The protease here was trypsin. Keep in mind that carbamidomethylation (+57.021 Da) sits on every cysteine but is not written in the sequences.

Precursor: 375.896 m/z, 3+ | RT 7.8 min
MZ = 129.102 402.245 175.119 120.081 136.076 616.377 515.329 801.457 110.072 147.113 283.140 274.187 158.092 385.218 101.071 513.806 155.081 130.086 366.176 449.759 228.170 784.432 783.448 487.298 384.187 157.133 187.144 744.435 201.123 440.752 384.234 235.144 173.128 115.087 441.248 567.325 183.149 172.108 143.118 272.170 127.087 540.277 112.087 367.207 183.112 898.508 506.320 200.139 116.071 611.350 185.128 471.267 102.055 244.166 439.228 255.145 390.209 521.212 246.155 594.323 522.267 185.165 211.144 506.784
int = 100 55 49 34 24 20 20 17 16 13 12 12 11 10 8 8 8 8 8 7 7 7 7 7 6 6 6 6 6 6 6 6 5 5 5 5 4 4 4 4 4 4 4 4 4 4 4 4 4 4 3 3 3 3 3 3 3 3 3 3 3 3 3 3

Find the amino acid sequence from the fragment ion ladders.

Taking the precursor at m/z 375.896 with its charge of 3+, we get a neutral mass of 1124.666 Da.

y-ion ladder, read starting at the C-terminus, from H2O plus a proton (19.018):
y1 175.119: +156.101 = R
y2 274.187: +99.068 = V
y3 402.245: +128.058 = Q
y4 515.329: +113.084 = L/I
y5 616.377: +101.048 = T
y6 744.435: +128.058 = Q
y7 801.457: +57.022 = G
y8 898.508: +97.051 = P
Intact peptide (MH+) less the final y ion: 227.17 = possibly K + V

b ladder, starting at 1.007 for a proton, read from the N-terminus:
b2 228.170: +227.163 = possibly K + V
b(n) 611.350: +383.180 = a gap (residues unknown)

Sequence with mass gaps: <227.163>PGQTLQVR. Any L could be I.

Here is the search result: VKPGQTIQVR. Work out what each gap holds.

227.163 Da is VK, whose residues add up to 227.163.
Peptide mass: 1124.667 Da (calculated).

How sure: very strong, 99%
Identified fragments: 101.07 -> imm. Q | 112.09 -> imm. R-NH3 | 127.09 -> internal PG-CO | 155.08 -> internal PG | 158.09 -> y1-NH3 | 175.12 -> y1 | 183.11 -> b4-NH3^2+ | 211.14 -> b2-NH3 | 228.17 -> b2 | 274.19 -> y2 | 283.14 -> internal PGQ | 384.19 -> internal PGQT | 384.23 -> y3-H2O | 385.22 -> y3-NH3 | 402.25 -> y3 | 440.75 -> y8-H2O^2+ | 441.25 -> y8-NH3^2+ | 449.76 -> y8^2+ | 513.81 -> y9^2+ | 515.33 -> y4 | 594.32 -> b6-NH3 | 611.35 -> b6 | 616.38 -> y5 | 744.44 -> y6 | 783.45 -> y7-H2O | 784.43 -> y7-NH3 | 801.46 -> y7 | 898.51 -> y8